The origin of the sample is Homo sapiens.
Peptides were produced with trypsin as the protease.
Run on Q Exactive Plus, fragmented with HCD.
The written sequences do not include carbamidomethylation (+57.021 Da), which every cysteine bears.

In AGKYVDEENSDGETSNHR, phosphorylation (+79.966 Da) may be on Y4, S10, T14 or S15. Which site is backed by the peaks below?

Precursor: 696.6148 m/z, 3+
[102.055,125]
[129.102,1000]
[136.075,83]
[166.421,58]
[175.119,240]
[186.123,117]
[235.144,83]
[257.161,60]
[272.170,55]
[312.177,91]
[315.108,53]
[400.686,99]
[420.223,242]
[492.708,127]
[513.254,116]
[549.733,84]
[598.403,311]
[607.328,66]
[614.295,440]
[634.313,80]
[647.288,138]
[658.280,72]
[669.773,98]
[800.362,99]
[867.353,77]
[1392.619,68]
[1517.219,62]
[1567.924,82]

The observation of y7 2+ at 400.686, y5 at 614.295 and y7 at 800.362 is consistent with S10 and inconsistent with T14. Modification at S10 explains y7 2+ at 400.686, y4 at 513.254 and y5 at 614.295; modification at S15 does not. Modification at S10 explains b4 at 420.223 and b6 at 634.313; modification at Y4 does not. With the modification at S10, the peptide reads AGKYVDEENS[+79.9663]DGETSNHR.

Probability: 99%
Fragment matches: 175.119 [y1], 312.177 [y2], 513.254 [y4], 614.295 [y5], 800.362 [y7], 400.686 [y7 2+], 257.161 [b3], 420.223 [b4], 634.313 [b6], 492.708 [y9-H3PO4 2+], 549.733 [y10-H3PO4 2+], 867.353 [y15-H3PO4 2+], 186.123 [int GK], 102.055 [imm E], 136.075 [imm Y]